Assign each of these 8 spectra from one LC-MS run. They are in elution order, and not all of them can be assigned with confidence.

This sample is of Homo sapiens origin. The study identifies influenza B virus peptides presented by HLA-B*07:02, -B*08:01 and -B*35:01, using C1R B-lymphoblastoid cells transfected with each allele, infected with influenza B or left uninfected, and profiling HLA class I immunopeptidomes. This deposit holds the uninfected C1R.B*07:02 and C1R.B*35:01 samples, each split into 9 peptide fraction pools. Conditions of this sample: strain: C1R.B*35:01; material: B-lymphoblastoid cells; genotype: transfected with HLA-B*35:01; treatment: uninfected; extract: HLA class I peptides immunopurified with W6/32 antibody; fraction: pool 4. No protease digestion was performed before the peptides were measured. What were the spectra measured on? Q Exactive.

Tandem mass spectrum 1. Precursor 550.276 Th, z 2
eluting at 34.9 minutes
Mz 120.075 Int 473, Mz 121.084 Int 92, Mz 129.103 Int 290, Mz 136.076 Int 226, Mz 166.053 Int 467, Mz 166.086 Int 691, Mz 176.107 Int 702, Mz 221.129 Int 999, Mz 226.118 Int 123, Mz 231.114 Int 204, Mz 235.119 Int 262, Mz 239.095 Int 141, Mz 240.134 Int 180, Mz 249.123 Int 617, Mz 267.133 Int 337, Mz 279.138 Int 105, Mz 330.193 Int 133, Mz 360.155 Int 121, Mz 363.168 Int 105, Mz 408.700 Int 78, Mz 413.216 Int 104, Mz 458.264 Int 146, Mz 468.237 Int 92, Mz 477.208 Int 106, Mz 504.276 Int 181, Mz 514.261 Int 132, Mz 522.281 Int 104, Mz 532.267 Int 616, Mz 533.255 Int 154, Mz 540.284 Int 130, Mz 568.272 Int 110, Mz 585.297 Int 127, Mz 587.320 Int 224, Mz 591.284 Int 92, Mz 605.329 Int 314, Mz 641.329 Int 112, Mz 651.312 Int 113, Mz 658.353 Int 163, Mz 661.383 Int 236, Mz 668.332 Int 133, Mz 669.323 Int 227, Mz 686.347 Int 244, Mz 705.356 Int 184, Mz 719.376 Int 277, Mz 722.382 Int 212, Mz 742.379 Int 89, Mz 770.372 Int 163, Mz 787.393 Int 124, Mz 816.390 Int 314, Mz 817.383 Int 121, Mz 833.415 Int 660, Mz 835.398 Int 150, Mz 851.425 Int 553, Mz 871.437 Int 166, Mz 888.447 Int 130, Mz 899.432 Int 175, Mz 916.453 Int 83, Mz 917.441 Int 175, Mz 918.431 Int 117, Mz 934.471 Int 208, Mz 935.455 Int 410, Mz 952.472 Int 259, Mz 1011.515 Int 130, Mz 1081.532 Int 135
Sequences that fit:
1. FTEKVNNTF	confident
Calculated mass: 1098.5346 Da
Share of listed intensity explained: 48%
Backbone bonds with an ion: 7 of 8
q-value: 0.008
Source protein: Cytoskeleton-associated protein 2 (CKAP2, Q8WWK9)
Precursor neutral mass: 1098.537 Da
Order taken from the database: K4-V5
Ion assignments: y1 (166.09) | a2 (221.13) | b2-H2O (231.11) | b2 (249.12) | y2 (267.13) | b3-H2O (360.16) | y3-H2O (363.17) | b7-NH3²⁺ (408.70) | TEKV internal (458.26) | y4-H2O (477.21) | b5-H2O (587.32) | b5 (605.33) | y6-NH3 (705.36) | b6 (719.38) | y6 (722.38) | b7-NH3 (816.39) | b7 (833.42) | y7 (851.43) | b8-H2O (916.45) | b8-NH3 (917.44) | b8 (934.47) | y8-NH3 (935.46) | y8 (952.47)

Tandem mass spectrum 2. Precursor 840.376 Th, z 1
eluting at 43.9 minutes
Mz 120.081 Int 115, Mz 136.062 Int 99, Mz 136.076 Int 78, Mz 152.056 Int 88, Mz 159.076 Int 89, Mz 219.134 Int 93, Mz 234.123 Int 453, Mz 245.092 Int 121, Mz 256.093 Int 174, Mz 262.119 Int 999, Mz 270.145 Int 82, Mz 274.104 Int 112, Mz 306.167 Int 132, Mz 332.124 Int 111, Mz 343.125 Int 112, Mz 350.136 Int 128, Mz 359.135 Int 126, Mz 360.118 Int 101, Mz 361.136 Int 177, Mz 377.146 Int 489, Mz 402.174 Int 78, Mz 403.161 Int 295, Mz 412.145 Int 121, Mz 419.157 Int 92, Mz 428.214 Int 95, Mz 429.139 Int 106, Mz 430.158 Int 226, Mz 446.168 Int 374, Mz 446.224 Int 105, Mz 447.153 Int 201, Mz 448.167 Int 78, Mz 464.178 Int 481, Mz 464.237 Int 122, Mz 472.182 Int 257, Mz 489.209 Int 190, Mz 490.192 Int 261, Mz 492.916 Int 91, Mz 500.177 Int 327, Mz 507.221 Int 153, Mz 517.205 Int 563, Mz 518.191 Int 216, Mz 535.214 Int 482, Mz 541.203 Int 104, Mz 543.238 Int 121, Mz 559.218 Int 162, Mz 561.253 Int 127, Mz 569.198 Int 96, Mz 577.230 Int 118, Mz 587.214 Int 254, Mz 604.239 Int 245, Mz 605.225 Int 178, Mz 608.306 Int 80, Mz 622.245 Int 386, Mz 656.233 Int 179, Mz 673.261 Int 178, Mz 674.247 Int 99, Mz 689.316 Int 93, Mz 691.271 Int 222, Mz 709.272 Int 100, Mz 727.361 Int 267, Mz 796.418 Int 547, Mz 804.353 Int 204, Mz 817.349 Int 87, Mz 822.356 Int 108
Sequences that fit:
1. NFDSASSL	probable
Calculated mass: 839.3661 Da
Share of listed intensity explained: 56%
Backbone bonds with an ion: 6 of 7
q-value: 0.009
Source protein: tRNA (guanine(27)-N(2))-dimethyltransferase (TRMT1L, Q7Z2T5)
Precursor neutral mass: 839.369 Da
Order taken from the database: N1-F2
Ion assignments: imm. F (120.08) | SA internal (159.08) | y2 (219.13) | a2 (234.12) | DSA-H2O internal (256.09) | b2 (262.12) | DSA internal (274.10) | y3 (306.17) | FDS-H2O internal (332.12) | FDS internal (350.14) | DSAS internal (361.14) | b3 (377.15) | b4-H2O (446.17) | y5-H2O (446.22) | b4-NH3 (447.15) | b4 (464.18) | y5 (464.24) | a5 (507.22) | b5-H2O (517.21) | b5-NH3 (518.19) | b5 (535.21) | y6-H2O (561.25) | b6-H2O (604.24) | b6-NH3 (605.23) | b6 (622.25) | b7-H2O (691.27) | b7 (709.27) | parent-H2O (822.36)

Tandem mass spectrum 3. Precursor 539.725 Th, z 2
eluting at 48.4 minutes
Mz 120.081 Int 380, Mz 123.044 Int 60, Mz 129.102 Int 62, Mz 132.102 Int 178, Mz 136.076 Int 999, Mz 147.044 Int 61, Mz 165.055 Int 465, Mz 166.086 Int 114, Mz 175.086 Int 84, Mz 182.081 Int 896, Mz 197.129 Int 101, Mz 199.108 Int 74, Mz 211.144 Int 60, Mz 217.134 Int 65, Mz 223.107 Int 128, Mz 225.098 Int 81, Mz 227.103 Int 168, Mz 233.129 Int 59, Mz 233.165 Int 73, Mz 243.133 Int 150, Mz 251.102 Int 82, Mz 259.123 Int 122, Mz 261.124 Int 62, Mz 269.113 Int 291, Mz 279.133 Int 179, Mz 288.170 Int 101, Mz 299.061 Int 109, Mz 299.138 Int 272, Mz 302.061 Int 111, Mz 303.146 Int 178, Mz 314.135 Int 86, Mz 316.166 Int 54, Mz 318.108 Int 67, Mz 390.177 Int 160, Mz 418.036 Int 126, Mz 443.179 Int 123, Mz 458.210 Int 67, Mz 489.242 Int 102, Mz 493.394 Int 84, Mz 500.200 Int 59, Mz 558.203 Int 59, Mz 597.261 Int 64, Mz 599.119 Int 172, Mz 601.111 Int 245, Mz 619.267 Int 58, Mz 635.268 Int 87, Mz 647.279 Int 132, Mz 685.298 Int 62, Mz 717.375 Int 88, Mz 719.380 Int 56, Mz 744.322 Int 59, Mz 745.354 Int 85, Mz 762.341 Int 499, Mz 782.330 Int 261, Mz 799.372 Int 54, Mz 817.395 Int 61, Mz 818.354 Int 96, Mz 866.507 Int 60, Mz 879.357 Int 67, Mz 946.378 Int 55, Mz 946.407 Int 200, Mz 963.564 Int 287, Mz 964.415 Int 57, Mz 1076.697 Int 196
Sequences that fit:
1. TPDGEYFYS	possible
Precursor neutral mass: 1077.435 Da
Ion assignments: imm. F (120.08) | imm. Y (136.08) | b2 (199.11) | y2-H2O (251.10) | y2 (269.11) | b3 (314.14) | b5 (500.20)

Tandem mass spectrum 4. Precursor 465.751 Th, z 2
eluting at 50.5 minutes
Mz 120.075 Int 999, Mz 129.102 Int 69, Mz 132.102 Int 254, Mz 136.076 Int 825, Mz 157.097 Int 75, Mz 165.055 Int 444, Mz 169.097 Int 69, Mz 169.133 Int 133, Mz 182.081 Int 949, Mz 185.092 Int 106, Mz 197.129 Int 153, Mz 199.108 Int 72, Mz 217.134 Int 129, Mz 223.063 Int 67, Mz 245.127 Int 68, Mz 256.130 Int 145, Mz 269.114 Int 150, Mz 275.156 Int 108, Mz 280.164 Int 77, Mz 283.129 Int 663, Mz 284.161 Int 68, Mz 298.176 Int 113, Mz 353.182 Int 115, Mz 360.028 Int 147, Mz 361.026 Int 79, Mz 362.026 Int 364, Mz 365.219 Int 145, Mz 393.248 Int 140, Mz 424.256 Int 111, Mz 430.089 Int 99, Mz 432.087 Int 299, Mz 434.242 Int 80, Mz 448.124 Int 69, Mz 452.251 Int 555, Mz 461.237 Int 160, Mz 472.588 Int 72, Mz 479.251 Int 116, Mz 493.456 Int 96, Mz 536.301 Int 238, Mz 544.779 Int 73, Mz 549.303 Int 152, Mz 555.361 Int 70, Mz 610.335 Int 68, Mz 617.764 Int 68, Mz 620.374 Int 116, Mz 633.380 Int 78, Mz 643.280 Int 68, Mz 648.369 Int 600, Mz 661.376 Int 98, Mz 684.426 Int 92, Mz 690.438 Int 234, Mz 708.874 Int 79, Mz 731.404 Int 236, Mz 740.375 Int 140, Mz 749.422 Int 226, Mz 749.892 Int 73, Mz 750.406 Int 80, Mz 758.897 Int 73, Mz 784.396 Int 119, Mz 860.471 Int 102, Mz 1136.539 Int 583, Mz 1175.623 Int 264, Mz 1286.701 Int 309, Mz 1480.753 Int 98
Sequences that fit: not identified
Precursor neutral mass: 929.487 Da

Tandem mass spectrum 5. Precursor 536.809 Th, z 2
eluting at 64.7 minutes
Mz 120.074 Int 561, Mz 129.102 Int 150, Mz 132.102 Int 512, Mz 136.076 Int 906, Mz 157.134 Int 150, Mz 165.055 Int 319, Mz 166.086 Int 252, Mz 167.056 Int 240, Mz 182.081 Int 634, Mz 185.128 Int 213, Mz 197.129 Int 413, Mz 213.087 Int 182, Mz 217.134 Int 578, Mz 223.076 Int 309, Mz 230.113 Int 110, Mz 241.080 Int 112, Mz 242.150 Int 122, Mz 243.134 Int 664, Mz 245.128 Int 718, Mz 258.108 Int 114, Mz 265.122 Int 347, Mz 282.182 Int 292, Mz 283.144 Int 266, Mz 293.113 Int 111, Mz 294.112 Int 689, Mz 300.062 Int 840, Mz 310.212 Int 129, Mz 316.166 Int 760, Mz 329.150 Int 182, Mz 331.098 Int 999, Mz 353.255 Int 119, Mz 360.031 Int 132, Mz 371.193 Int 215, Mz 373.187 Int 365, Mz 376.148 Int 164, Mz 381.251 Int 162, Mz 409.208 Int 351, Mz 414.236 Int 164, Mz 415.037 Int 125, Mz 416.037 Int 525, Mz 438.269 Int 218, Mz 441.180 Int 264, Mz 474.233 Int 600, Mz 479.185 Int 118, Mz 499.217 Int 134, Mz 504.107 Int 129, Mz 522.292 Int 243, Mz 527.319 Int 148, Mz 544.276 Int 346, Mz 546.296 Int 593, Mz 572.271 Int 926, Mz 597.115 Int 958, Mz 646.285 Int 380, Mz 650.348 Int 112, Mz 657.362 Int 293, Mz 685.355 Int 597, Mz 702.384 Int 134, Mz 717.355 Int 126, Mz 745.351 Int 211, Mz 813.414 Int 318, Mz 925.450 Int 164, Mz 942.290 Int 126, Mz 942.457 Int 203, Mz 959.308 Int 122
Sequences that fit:
1. LAASALPALVM(+15.99)	possible
Precursor neutral mass: 1071.603 Da
Ion assignments: a2 (157.13) | b2 (185.13) | y2 (265.12) | b5 (414.24) | b6 (527.32) | y5 (546.30)

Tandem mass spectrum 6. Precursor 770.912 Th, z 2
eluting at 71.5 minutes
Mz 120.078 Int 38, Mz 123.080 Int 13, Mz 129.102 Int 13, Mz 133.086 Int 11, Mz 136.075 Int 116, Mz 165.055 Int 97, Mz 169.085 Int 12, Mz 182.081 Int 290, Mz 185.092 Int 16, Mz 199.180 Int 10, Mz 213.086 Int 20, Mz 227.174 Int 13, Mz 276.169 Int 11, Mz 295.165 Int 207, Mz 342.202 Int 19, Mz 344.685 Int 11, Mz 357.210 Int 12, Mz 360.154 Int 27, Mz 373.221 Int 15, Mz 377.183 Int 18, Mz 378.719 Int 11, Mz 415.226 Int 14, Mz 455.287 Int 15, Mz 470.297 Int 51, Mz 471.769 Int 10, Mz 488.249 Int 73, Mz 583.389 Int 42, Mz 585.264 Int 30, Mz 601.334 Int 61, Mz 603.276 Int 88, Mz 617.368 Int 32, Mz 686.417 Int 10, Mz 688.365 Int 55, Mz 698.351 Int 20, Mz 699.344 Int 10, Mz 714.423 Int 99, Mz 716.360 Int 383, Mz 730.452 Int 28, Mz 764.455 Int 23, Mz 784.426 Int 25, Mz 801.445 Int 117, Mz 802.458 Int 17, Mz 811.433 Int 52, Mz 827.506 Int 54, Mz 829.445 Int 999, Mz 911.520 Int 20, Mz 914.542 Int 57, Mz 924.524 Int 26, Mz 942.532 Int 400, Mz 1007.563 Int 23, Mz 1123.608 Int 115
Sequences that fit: unassigned
Precursor neutral mass: 1539.809 Da

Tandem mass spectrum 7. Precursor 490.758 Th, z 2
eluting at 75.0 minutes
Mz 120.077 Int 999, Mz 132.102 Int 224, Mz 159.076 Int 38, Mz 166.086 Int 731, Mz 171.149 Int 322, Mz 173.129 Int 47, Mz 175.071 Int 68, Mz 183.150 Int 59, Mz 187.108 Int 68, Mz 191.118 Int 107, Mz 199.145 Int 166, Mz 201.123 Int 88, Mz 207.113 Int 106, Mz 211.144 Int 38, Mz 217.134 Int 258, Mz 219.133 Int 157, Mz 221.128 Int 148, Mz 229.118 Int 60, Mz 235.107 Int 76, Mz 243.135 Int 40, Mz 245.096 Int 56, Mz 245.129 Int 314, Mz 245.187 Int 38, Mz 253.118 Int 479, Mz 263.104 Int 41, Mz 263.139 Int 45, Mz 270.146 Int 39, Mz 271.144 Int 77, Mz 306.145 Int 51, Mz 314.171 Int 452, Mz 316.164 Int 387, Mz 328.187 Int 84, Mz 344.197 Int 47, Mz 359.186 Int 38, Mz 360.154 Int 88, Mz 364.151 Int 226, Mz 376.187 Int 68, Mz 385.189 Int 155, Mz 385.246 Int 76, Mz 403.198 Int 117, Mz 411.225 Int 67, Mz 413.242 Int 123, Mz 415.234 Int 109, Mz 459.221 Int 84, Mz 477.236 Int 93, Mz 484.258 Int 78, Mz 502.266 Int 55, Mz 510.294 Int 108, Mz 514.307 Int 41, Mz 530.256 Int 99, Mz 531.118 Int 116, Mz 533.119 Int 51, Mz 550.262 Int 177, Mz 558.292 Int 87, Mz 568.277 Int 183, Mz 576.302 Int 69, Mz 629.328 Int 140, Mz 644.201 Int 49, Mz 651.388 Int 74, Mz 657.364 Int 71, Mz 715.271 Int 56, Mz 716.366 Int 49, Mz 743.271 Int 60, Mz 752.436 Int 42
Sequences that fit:
1. VVDVPFASF	confident
Calculated mass: 979.5015 Da
Share of listed intensity explained: 44%
Backbone bonds with an ion: 7 of 8
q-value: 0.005
Source protein: Ubiquitin-protein ligase E3B (UBE3B, Q7Z3V4)
Precursor neutral mass: 979.501 Da
Order taken from the database: none
Ion assignments: y1 (166.09) | a2 (171.15) | b2 (199.15) | y2-H2O (235.11) | y2 (253.12) | y3-H2O (306.15) | b3 (314.17) | PFA internal (316.16) | VPF internal (344.20) | a4 (385.25) | PFAS internal (403.20) | VDVP internal (411.23) | b4 (413.24) | VPFA internal (415.23) | DVPF internal (459.22) | b5 (510.29) | y5-H2O (550.26) | y5 (568.28) | b6 (657.36)

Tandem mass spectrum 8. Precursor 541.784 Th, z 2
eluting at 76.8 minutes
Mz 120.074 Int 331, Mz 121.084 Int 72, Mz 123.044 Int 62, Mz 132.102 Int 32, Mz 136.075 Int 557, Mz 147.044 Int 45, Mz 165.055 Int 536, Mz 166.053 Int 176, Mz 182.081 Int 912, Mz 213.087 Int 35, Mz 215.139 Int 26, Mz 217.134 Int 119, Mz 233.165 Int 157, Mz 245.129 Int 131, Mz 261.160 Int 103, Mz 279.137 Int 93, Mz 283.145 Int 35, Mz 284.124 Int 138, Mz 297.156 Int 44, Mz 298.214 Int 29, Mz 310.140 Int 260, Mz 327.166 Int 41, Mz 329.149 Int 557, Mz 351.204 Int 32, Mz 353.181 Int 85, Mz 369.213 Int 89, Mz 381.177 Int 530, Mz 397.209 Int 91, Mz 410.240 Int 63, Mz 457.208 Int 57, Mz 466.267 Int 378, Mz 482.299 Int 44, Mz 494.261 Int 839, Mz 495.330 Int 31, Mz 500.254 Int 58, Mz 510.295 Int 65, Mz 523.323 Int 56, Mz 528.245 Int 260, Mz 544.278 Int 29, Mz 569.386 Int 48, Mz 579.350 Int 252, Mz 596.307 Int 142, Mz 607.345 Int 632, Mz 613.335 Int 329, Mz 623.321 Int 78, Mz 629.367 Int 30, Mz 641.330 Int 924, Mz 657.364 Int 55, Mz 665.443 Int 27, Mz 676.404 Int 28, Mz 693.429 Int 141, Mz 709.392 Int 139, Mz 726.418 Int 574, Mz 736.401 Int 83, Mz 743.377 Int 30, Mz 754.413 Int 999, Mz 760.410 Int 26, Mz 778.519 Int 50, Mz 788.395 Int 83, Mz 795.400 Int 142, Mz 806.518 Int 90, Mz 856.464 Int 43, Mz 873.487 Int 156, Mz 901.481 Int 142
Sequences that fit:
1. FPPDAILFY	probable
Calculated mass: 1081.5484 Da
Share of listed intensity explained: 69%
Backbone bonds with an ion: 6 of 8
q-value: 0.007
Source protein: Phosphatidylinositol 4-kinase alpha (PI4KA, P42356)
Precursor neutral mass: 1081.553 Da
Order taken from the database: F1-P2, P3-D4
Ion assignments: imm. Y (136.08) | y1 (182.08) | a2 (217.13) | b2 (245.13) | PDA internal (284.12) | AIL internal (298.21) | PPD internal (310.14) | y2 (329.15) | PPDA internal (381.18) | PDAI internal (397.21) | b4 (457.21) | PPDAI internal (494.26) | a5 (500.25) | PDAIL internal (510.30) | b5 (528.25) | PPDAIL internal (607.35) | a6 (613.34) | b6-H2O (623.32) | b6 (641.33) | PDAILF internal (657.36) | a7 (726.42) | b7-H2O (736.40) | b7 (754.41) | a8 (873.49) | b8 (901.48)